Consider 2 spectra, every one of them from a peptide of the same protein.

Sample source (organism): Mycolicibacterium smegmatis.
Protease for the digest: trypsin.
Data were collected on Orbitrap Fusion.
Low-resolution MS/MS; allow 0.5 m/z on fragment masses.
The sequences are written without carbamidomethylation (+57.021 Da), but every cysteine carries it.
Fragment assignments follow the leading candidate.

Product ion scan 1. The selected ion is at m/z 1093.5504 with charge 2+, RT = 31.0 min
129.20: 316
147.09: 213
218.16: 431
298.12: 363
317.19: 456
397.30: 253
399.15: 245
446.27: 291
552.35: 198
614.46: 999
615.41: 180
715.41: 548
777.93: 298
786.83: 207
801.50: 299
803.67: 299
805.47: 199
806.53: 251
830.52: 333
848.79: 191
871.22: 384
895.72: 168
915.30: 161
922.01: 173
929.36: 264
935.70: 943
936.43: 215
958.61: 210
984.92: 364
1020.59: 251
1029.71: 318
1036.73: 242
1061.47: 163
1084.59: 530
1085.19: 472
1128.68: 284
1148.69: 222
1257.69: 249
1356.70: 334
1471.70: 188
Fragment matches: 147.09: y1 +K; 218.16: y2 +A; 317.19: y3 +V; 446.27: y4 +E; 614.46: y6 +PA; 715.41: y7 +T; 929.36: y9 +VD; 1356.70: y13; 958.61: b8; 1128.68: b10 +GL; 1257.69: b11 +E; 1471.70: b13 +VD; 786.83: b14++ +T; 871.22: b16++ +PA; 935.70: b17++ +E; 984.92: b18++ +V; 1020.59: b19++ +A; 129.20: y1-H2O; 830.52: y8 or b7; 1084.59: prec-H2O++; 615.41: y6 isotope
Interpretation: SREKAEEQGLEVDTPAEVAK, probability 0.99

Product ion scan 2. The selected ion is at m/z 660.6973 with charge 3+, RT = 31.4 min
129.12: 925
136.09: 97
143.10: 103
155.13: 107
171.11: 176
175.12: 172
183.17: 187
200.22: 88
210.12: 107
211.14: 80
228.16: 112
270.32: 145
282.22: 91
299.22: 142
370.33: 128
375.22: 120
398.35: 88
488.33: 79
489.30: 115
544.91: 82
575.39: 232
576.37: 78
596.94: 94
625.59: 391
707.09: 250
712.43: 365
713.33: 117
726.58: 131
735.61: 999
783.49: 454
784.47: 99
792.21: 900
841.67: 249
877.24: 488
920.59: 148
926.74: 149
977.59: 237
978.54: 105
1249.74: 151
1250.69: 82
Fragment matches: 175.12: y1 +R; 375.22: y3 +SL; 488.33: y4 +L; 575.39: y5 +S; 712.43: y6 +H; 783.49: y7 +A; 920.59: y8 +H; 977.59: y9 +G; 489.30: y9++; 596.94: y11++ +SQ; 1249.74: y12 +G; 625.59: y12++; 707.09: y13++ +Y; 735.61: y14++ +G; 792.21: y15++ +I; 841.67: y16++ +V; 877.24: y17++ +A; 926.74: y18++ +V; 228.16: b2 +KV; 299.22: b3 +A; 398.35: b4 +V; 270.32: y2-H2O; 726.58: y14-H2O++; 210.12: b2-H2O; 282.22: b3-NH3; 200.22: a2; 370.33: a4; 136.09: immonium Y; 576.37: y5 isotope; 713.33: y6 isotope; 784.47: y7 isotope; 978.54: y9 isotope; 1250.69: y12 isotope
Interpretation: KVAVIGYGSQGHAHSLSLR, probability 0.99

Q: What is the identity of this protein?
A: Ketol-acid reductoisomerase (NADP(+)) (ilvC, A0QUX8).

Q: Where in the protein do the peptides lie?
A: KVAVIGYGSQGHAHSLSLR (20-38), SREKAEEQGLEVDTPAEVAK (54-73).

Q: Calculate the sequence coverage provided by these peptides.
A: Covered residues: 39/337 (12%).